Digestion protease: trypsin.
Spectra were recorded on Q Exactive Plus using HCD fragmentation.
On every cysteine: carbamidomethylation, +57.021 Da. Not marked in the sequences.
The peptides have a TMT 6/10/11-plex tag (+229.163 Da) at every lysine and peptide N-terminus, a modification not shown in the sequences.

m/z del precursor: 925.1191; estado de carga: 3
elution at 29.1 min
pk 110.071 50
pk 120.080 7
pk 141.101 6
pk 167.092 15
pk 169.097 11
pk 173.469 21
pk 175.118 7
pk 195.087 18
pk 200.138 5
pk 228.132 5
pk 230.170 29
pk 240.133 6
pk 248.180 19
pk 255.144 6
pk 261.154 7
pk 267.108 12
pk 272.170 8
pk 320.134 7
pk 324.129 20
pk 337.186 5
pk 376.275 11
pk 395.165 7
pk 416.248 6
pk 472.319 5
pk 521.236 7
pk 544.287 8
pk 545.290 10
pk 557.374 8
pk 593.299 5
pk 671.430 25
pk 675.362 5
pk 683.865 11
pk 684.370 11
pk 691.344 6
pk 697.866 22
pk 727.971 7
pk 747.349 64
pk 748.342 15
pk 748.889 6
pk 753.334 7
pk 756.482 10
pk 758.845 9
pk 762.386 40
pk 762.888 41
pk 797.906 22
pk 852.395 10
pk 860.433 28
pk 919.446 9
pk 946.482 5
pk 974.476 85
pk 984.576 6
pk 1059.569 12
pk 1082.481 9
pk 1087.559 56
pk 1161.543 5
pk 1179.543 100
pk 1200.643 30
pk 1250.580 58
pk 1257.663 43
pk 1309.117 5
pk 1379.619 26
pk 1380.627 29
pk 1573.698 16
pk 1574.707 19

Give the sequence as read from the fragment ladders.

With m/z 925.1191 and charge 3+, the precursor has a neutral mass of 2772.335 Da.

Take water plus a proton (19.018) as the start and read the y series from the C-terminus:
y1 175.118: +156.100 = R
y2 272.170: +97.052 = P
y ion 593.299: +321.129 = a gap of unknown composition
y ion 753.334: +160.035 = C(+57.02)
y ion 852.395: +99.061 = V
y ion 1082.481: +230.086 = a gap that may be E + T (this step gives no order)
y ion 1179.543: +97.062 = P
y ion 1250.580: +71.037 = A
y ion 1379.619: +129.039 = E
y ion 1573.698: +194.079 = a gap that may be G + H (this step gives no order)
What is left from the last y ion to MH+: 1199.64 = a gap of unknown composition

b-ion series, N-terminus onward, starting at 1.007 (a proton):
b1 416.248: +415.241 = W with the terminal +229.16
b2 545.290: +129.042 = E
b4 747.349: +202.059 = a gap that may be A + M, or D + S (this step gives no order)
b5 860.433: +113.084 = L/I
b6 974.476: +114.043 = N
b7 1087.559: +113.083 = L/I
b8 1200.643: +113.084 = L/I
b9 1257.663: +57.020 = G

Joining the ladders at b 1257.663 and y 1379.619: 137.07 = H

Partial sequence: WE<gap 202.059>LNLLGHEAP<gap 230.086>VC<gap 321.129>PR. I and L are not distinguished.

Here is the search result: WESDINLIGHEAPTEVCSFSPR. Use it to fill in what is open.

202.059 Da is SD, whose residues add up to 202.059.
230.086 Da is TE, whose residues add up to 230.090.
321.129 Da is SFS, whose residues add up to 321.132.
Whole peptide: calculated 2772.338 Da, measured 2772.335.

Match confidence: almost certain, 99%
Matched peaks: y10 (1179.543); b6 (974.476); b4 (747.349); y11 (1250.580); b7 (1087.559); immonium H (110.071); b9 (1257.663); b11++ iso1 (762.888); b11++ (762.386); b8 (1200.643); cleaved tag (230.170); y12 iso1 (1380.627); b5 (860.433); y12 (1379.619); b12++ (797.906); b10++ (697.866); int(GHE) (324.129); y14 iso1 (1574.707); int(GH) (195.087); y14 (1573.698); int(GH-CO) (167.092); int(HE) (267.108); a7 (1059.569); int(AP) (169.097); y7 (852.395); b2 (545.290); parent-NH3+++ (919.446); y9 (1082.481); y13++ (758.845); y2 (272.170); immonium F (120.080); y1 (175.118); int(GHEA) (395.165); y6 (753.334); int(AP-CO) (141.101); b1 (416.248); y2-NH3 (255.144); y10-H2O (1161.543); int(IN) (228.132); a6 (946.482); y5 (593.299); int(IN-CO) (200.138)